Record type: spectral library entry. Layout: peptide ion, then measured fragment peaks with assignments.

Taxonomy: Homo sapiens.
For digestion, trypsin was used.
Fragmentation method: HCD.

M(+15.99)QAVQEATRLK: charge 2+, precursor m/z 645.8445
101.0702   9 = imm Q
147.1117   6 = y(1)
165.0692   53
212.1040   13 = b(2)-CH4SO
248.1046   6 = a(2)
255.1092   6
259.0754   12 = b(2)-NH3
276.1012   72 = b(2)
283.1409   16 = b(3)-CH4SO
347.1381   88 = b(3)
414.7339   6 = y(7)-NH3++
416.2996   6 = y(3)
418.2130   11 = a(4)
423.2447   6 = y(7)++
446.2080   26 = b(4)
508.3015   5 = y(9)++
516.2523   9 = b(9)++
517.3536   12 = y(4)
572.3323   8 = y(10)++
577.3304   9
588.3826   20 = y(5)
596.3405   7
596.8322   6
600.3274   12
605.3347   29
613.8452   82 = prec-CH4SO++
628.3303   15
637.3313   21 = prec-NH3++
637.8443   9
717.4228   31 = y(6)
718.4349   8
828.4733   11
845.4833   100 = y(7)
927.5458   6
944.5518   87 = y(8)
998.5826   6
1015.5876   86 = y(9)
1071.7393   5
1126.6559   8
1143.7050   11
P(correct): 0.99

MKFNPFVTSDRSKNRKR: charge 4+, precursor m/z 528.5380
102.0555   5
104.0532   17 = imm M
110.0716   10
120.0811   22 = imm F
129.1025   100
135.1227   27
136.0759   18
147.1128   6
175.1192   20 = y(1)
217.1332   5
235.1439   13
250.1860   5
260.1424   9 = b(2)
262.1183   9 = int(FN)
263.1417   6
445.7839   9
472.8022   6 = y(7)++
495.7814   9 = y(16)++++
496.0285   8 = y(16)++++ isotope
509.6388   6
523.6396   7
523.9787   9
530.3297   22
530.9662   46 = y(13)+++
563.3056   7
568.9818   16 = y(14)+++
612.3290   9
618.0040   33 = y(15)+++
624.3488   7 = y(10)++
660.7077   7 = y(16)+++
661.0386   10 = y(16)+++ isotope
665.3787   7 = y(11)-NH3++
665.8708   5
673.8836   8 = y(11)++
738.9094   5 = y(12)-NH3++
747.4200   5 = y(12)++
786.9432   7 = y(13)-H2O++
787.4357   11 = y(13)-NH3++
794.4022   17
795.9454   17 = y(13)++
P(correct): 0.99

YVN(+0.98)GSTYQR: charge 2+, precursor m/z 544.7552
84.0451   2 = imm Q-NH3
84.0815   8
86.0971   8
91.0549   3
101.0714   2 = imm Q
102.0555   2
110.0716   3
112.0871   1 = imm R-NH3
119.0497   2
129.1023   9
130.0865   3
136.0757   100 = imm Y
147.1129   6
158.0930   1 = y(1)-NH3
173.0560   1 = int(N(+0.98)G)
175.1188   9 = y(1)
190.1229   3
215.1380   1
234.1456   1
235.1441   75 = a(2)
246.1808   2
263.1390   8 = b(2)
272.1713   1
286.1516   3 = y(2)-NH3
303.1772   2 = y(2)
449.2170   1 = y(3)-NH3
466.2394   3 = y(3)
547.2714   2
567.2877   3 = y(4)
654.3189   3 = y(5)
660.3543   2
711.3428   16 = y(6)
782.3489   2
797.4200   2
808.3551   3 = y(7)-H2O
809.3447   8 = y(7)-NH3
810.3364   2
826.3685   61 = y(7)
925.4354   4 = y(8)
P(correct): 0.99

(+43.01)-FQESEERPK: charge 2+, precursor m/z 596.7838
84.0451   32 = imm E-H2O
84.0815   47 = imm K-NH3
86.0971   62
101.0715   53 = imm Q
102.0555   13 = imm E
110.0718   28
112.0873   8 = imm R-NH3
120.0812   100 = imm F
126.0915   9
129.1024   74 = y(1)-H2O
130.0863   16 = y(1)-NH3
136.0758   88
147.1130   33 = y(1)
163.0867   47 = a(1)
165.1023   35
175.1184   21
187.1438   14
191.0816   20 = b(1)
208.1087   8
212.1026   17
240.0978   10
241.0827   9
244.1654   28 = y(2)
255.1448   16
259.1077   9
276.1337   37
299.1388   16
302.1136   12 = b(2)-NH3
319.1402   11 = b(2)
400.2662   18 = y(3)
492.7427   21 = y(8)-H2O++
493.2378   31 = y(8)-NH3++
502.2316   9
529.3108   34 = y(4)
658.3478   18 = y(5)
745.3831   60 = y(6)
747.3726   8
856.4080   12 = y(7)-H2O
874.4246   63 = y(7)
985.4489   11 = y(8)-NH3
P(correct): 0.99

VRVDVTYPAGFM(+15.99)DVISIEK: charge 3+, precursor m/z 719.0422
120.0808   19 = b(2)-NH3++
129.1022   7 = y(1)-H2O
136.0757   51 = imm Y
141.1021   7 = int(PA-CO)
147.1127   8 = y(1)
169.0970   8 = int(PA)
177.1021   5
226.1186   9 = int(PAG)
258.1449   6 = y(2)-H2O
276.1555   11 = y(2)
389.2396   5 = y(3)
408.2241   7 = b(7)-H2O++
470.2722   6 = b(4)
476.2715   22 = y(4)
549.2811   6 = y(9)++
569.3405   7 = b(5)
589.3560   14 = y(5)
629.8379   7 = y(12)-CH4SO++
635.2504   8 = int(PAGFM(+15.99)D)
652.3783   20 = b(6)-H2O
661.8372   54 = y(12)++
670.3884   38 = b(6)
688.4253   7 = y(6)
743.8697   5
789.4271   10
803.4534   20 = y(7)
805.4582   23 = a(7)
815.4431   6 = b(7)-H2O
833.4532   100 = b(7)
886.4905   6 = y(8)-CH4SO
950.4872   18 = y(8)
973.5473   6 = a(9)
1001.5432   18 = b(9)
1058.5651   19 = b(10)
1090.5790   8 = y(10)-CH4SO
1097.5581   6 = y(9)
1154.5775   25 = y(10)
1225.6143   12 = y(11)
1258.6689   5 = y(12)-CH4SO
1322.6672   15 = y(12)
P(correct): 0.99